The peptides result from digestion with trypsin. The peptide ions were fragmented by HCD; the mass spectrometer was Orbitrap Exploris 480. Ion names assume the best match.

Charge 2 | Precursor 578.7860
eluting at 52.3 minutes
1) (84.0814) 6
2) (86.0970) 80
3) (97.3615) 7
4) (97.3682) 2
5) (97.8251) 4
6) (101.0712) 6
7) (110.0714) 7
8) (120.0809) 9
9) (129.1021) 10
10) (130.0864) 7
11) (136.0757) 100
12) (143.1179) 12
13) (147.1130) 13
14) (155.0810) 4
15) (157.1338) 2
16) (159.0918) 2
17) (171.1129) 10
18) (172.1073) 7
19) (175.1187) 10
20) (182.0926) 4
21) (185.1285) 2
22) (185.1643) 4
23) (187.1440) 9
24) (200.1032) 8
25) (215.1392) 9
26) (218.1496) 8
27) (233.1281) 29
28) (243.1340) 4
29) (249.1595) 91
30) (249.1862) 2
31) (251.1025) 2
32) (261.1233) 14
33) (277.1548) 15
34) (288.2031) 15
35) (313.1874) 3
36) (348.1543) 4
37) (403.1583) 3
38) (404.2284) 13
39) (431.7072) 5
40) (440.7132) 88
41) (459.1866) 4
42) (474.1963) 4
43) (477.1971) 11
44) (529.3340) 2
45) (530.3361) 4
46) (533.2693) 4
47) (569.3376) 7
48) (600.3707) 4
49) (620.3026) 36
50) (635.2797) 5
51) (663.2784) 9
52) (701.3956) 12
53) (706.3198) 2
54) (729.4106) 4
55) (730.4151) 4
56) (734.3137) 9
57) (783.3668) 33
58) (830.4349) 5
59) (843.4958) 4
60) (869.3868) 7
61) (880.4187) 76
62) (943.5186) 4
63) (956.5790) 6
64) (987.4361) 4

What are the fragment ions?
147.1130 [y1 +K], 218.1496 [y2 +A], 404.2284 [y3 +W], 533.2693 [y4 +E], 620.3026 [y5 +S], 783.3668 [y6 +Y], 880.4187 [y7 +P], 440.7132 [y7^2], 277.1548 [b2 +LY], 129.1021 [y1-H2O], 130.0864 [y1-NH3], 431.7072 [y7-H2O^2], 249.1595 [a2], 233.1281 [int. YP-CO], 251.1025 [int. YS], 261.1233 [int. YP], 348.1543 [int. PYS], 403.1583 [int. SEW], 474.1963 [int. SEWA], 477.1971 [int. PYSE], 663.2784 [int. PYSEW], 734.3137 [int. PYSEWA], 84.0814 [imm(K-NH3)], 86.0970 [imm(L/I)], 136.0757 [imm(Y)], 159.0918 [imm(W)]

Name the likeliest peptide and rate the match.
LYPYSEWAK
Match confidence: 99%
Probable co-eluting peptide: QALLEAPTLAK (2+), giving 200.1032 [b2], 313.1874 [b3], 529.3340 [y5], 600.3707 [y6], 729.4106 [y7]